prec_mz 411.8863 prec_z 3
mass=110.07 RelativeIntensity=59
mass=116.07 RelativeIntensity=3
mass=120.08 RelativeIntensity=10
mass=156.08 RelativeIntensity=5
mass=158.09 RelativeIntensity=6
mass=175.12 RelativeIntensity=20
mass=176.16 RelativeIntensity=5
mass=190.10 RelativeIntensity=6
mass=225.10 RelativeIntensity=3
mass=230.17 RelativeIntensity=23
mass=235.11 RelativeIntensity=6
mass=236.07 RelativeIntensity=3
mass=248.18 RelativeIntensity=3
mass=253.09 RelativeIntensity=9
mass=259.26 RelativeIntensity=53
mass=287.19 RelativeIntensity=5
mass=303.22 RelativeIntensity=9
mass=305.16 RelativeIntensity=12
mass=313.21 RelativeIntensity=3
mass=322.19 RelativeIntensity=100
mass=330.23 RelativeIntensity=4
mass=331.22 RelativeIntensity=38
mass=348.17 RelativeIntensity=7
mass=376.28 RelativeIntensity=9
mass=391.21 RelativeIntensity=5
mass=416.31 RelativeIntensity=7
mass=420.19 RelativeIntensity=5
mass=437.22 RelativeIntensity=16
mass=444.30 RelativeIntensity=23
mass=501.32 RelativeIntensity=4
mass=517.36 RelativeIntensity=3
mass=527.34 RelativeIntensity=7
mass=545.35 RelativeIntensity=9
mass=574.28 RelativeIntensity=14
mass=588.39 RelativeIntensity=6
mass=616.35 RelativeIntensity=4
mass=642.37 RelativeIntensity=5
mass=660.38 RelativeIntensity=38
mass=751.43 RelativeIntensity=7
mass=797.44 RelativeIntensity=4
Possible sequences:
1) [TMT6plex]-TLTDHN[Deamidated]FR, confident
Theoretical neutral mass: 1232.6352 Da | Precursor error: +1.5 ppm | Share of listed intensity explained: 75% | Bonds covered: 7 of 7 | From protein: Cyclic di-AMP receptor A (darA, P37538) | Protein positions: 19-26 | Organism: Bacillus subtilis | Order not fixed by the main ion series: none
Marked peaks: 175.12: y1, 322.19: y2, 437.22: y3, 574.28: y4, 331.22: b1, 444.30: b2, 545.35: b3, 660.38: b4, 797.44: b5, 158.09: y1-NH3, 305.16: y2-NH3, 420.19: y3-NH3, 527.34: b3-H2O, 642.37: b4-H2O, 303.22: a1, 416.31: a2, 517.36: a3, 225.10: int. DH-CO, 253.09: int. DH, 110.07: immonium H, 120.08: immonium F, 230.17: whole tag

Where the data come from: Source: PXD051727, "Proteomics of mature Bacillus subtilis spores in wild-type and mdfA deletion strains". Material from Bacillus subtilis PY79 was analysed. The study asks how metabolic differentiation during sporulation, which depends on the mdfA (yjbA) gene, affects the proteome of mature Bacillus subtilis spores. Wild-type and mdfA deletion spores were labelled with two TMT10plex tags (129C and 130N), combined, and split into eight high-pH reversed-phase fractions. Sample conditions: strain: PY79; material: mature spores; extract: high pH reversed-phase peptide fraction; fraction: 3. Digest: trypsin. The instrument was Orbitrap Fusion.